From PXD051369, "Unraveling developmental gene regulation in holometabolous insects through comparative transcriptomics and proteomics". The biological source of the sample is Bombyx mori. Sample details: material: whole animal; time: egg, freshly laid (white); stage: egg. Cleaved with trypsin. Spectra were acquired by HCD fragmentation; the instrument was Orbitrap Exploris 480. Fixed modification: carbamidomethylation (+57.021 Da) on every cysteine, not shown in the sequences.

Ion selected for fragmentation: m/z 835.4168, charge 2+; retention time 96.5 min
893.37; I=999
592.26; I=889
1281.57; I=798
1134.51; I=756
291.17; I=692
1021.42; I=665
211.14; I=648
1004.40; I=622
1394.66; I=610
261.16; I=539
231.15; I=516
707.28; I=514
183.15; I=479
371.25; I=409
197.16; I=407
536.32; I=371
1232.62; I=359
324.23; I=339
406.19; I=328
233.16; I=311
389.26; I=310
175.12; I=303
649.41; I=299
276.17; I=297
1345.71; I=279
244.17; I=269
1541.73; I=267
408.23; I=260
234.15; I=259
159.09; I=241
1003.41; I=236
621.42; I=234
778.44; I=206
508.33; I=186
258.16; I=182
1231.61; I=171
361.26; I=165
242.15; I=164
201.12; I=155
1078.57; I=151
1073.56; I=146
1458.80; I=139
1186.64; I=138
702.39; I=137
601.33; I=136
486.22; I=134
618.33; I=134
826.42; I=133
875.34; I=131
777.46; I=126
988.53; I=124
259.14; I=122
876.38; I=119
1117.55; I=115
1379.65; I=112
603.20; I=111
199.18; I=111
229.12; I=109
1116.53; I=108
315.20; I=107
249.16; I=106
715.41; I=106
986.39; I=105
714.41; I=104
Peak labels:
y8	893.37
y6	592.26
y11	1281.57
y10	1134.51
y3	291.17
y9	1021.42
y9-NH3	1004.40
y12	1394.66
internal-FL	261.16
y7	707.28
b3-H2O	371.25
b4	536.32
y4	406.19
internal-FL-CO	233.16
b5	649.41
b2	276.17
y13	1541.73
internal-FLF	408.23
y2	234.15
W immonium	159.09
y9-H2O	1003.41
a5	621.42
a4	508.33
b2-H2O	258.16
a3	361.26
internal-IQ	242.15
b8	1078.57
b6	777.46
b2-NH3	259.14
Sequence: KFLFIQWDGEDGSK (very strong)
PTMs: none; Formula: C78H112N18O23; Theoretical neutral mass: 1668.8148 Da; Error: +2.6 ppm; Intensity explained: 62%; Protein: Regucalcin (101745878, A0A8R2APY2); Species: Bombyx mori; Residues whose order the peaks leave open: G9-E10, S13-K14
Likely interfering peptide: LPLIDESSVLGTQAPK, charge 2, m/z 834.47; its peaks: b2 211.14, y2 244.17, y3 315.20, b3 324.23, y6 601.33, y12 1231.61